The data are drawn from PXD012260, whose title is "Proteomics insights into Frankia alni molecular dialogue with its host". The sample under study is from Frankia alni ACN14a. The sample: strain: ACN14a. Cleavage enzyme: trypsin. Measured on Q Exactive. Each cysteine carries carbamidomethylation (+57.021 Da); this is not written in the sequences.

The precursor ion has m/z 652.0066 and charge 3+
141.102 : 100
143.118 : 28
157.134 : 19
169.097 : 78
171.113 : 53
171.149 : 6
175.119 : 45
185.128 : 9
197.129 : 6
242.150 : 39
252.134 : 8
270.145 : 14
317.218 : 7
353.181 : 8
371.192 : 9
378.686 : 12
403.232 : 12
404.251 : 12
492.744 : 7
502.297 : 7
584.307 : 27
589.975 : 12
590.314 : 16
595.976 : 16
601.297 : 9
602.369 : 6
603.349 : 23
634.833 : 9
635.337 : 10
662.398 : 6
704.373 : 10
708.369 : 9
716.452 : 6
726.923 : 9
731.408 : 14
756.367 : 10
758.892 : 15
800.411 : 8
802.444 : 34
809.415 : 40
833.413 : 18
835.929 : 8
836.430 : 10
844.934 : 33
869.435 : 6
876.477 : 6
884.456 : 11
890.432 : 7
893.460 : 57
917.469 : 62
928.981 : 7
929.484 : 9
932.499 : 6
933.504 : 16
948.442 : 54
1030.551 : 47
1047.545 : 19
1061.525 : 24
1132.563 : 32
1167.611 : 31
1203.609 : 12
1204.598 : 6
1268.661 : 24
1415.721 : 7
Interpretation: PAPATTFTHLDAQTVLDR
Estimated confidence: high
Could also be: none
Precursor error: +1.2 ppm; Explained intensity: 61%; Backbone bonds with an ion: 16 of 17; From protein: ATP synthase subunit beta (atpD, Q0RDB4); Residues: 326-343; Protein's organism: Frankia alni; Measured neutral mass: 1952.998 Da; Cleavage: one end was not made by the enzyme; Residues whose order the peaks leave open: L16-D17
Assigned peaks:
- a2, 141.10
- b2, 169.10
- y1, 175.12
- internal-PAT-H2O, 252.13
- internal-PAT, 270.15
- internal-PATT, 371.19
- y3, 403.23
- y4, 502.30
- y10^2+, 584.31
- y16^3+, 595.98
- y5, 603.35
- y11^2+, 634.83
- y11^2+ M+1, 635.34
- y12^2+, 708.37
- y6, 731.41
- y13^2+, 758.89
- y14-H2O^2+, 800.41
- y7, 802.44
- y14^2+, 809.42
- y15-H2O^2+, 835.93
- y15-H2O^2+ M+1, 836.43
- y15^2+, 844.93
- y16-H2O^2+, 884.46
- y16^2+, 893.46
- y8, 917.47
- y17^2+, 928.98
- y17^2+ M+1, 929.48
- y9, 1030.55
- y10, 1167.61
- y11, 1268.66
- y12, 1415.72